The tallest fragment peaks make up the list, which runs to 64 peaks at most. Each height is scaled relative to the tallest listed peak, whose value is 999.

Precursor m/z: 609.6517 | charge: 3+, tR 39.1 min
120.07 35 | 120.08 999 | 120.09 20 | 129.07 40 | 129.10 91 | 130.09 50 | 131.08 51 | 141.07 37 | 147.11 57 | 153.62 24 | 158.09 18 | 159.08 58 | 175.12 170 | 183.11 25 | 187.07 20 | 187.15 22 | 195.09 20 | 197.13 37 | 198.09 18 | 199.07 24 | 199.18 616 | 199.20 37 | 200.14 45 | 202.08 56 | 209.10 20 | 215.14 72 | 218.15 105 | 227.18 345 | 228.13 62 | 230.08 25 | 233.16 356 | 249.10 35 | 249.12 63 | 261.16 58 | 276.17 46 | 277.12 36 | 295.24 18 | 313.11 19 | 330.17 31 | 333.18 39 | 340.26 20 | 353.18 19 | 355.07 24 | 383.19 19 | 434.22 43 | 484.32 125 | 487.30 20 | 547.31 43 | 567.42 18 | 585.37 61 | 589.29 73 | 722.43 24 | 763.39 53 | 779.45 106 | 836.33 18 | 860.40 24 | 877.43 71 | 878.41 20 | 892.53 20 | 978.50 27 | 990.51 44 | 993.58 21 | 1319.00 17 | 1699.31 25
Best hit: IFEDNSQTIGHTPLVR, probability 0.99
PTMs: none
Formula: C80H127N23O26
Theoretical neutral mass: 1825.9323 Da
Explained intensity: 47%
Bonds covered: 8 of 15
Neutral mass: 1825.933 Da
Residues whose order the peaks leave open: I1-F2, E3-Q7, P13-V15
Assignments:
120.07 35 ? | 120.08 999 F immonium | 120.09 20 ? | 129.07 40 ? | 129.10 91 ? | 130.09 50 ? | 131.08 51 ? | 141.07 37 ? | 147.11 57 ? | 153.62 24 ? | 158.09 18 y1-NH3 | 159.08 58 ? | 175.12 170 y1 | 183.11 25 ? | 187.07 20 ? | 187.15 22 internal TI-CO | 195.09 20 internal GH | 197.13 37 internal TI-H2O | 198.09 18 ? | 199.07 24 ? | 199.18 616 ? | 199.20 37 ? | 200.14 45 ? | 202.08 56 internal NS | 209.10 20 ? | 215.14 72 internal TI | 218.15 105 ? | 227.18 345 ? | 228.13 62 ? | 230.08 25 internal DN | 233.16 356 a2 | 249.10 35 ? | 249.12 63 internal FE-CO | 261.16 58 b2 | 276.17 46 ? | 277.12 36 internal FE | 295.24 18 ? | 313.11 19 ? | 330.17 31 ? | 333.18 39 ? | 340.26 20 ? | 353.18 19 ? | 355.07 24 ? | 383.19 19 ? | 434.22 43 ? | 484.32 125 y4 | 487.30 20 ? | 547.31 43 ? | 567.42 18 ? | 585.37 61 y5 | 589.29 73 ? | 722.43 24 y6 | 763.39 53 ? | 779.45 106 y7 | 836.33 18 ? | 860.40 24 ? | 877.43 71 ? | 878.41 20 ? | 892.53 20 y8 | 978.50 27 ? | 990.51 44 ? | 993.58 21 y9 | 1319.00 17 ? | 1699.31 25 ?

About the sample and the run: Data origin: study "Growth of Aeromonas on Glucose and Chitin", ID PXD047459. Organisms in this study: Aeromonas bestiarum and Aeromonas rivuli. Two Aeromonas strains found in drinking water distribution systems were grown in biological triplicate shake flasks on M9 minimal medium with either glucose or amorphous chitin as the sole carbon (and, for chitin, nitrogen) source. Cell pellets and culture supernatants (secretome) were harvested at the growth plateau and analysed by label-free quantitative shotgun proteomics. The aim was to find the enzymes, transporters and pathways used to degrade and use chitin. Conditions of this sample: strain: DSM 13956; material: culture supernatant (secretome); medium: M9 minimal medium with amorphous chitin 0.5 g/L. The sample was digested using trypsin. The measurements used Q Exactive HF as the mass spectrometer and HCD for fragmentation.